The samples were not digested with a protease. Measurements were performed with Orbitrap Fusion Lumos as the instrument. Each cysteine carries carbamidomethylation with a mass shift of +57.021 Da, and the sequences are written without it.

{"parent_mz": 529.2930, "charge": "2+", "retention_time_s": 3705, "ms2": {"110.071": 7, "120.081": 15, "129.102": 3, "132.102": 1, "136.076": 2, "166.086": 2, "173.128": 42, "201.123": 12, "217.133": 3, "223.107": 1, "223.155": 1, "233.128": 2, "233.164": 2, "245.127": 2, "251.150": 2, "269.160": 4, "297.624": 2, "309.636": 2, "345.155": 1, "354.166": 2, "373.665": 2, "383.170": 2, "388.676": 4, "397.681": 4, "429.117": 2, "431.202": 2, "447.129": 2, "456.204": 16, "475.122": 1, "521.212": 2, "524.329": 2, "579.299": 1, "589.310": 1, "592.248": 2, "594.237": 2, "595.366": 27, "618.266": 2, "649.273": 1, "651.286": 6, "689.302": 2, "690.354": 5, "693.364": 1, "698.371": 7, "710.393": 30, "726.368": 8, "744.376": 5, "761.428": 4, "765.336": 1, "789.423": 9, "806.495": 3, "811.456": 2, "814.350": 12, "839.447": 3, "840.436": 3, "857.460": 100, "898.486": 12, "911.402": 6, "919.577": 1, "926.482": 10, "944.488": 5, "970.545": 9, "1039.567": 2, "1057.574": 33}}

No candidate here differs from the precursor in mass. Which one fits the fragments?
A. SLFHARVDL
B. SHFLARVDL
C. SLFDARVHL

(C)
Matched b and y ions per candidate: 7 for A, 4 for B and 11 for C.

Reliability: high, 99%
Annotation: 110.071 (imm H); 120.081 (imm F); 132.102 (y(1)); 173.128 (a(2)); 201.123 (b(2)); 251.150 (y(2)-H2O); 269.160 (y(2)); 524.329 (y(4)); 595.366 (y(5)); 690.354 (b(6)); 693.364 (y(6)-NH3); 710.393 (y(6)); 761.428 (a(7)); 789.423 (b(7)); 839.447 (y(7)-H2O); 840.436 (y(7)-NH3); 857.460 (y(7)); 898.486 (a(8)); 926.482 (b(8)); 970.545 (y(8)); 1057.574 (prec)
Probably co-isolated: FPYGYHAGF, charge 2, m/z 529.74; its peaks: 166.086 (y(1)); 223.107 (y(2)); 245.127 (b(2)); 431.202 (y(4)); 651.286 (y(6)); 765.336 (b(6)); 814.350 (y(7)); 911.402 (y(8))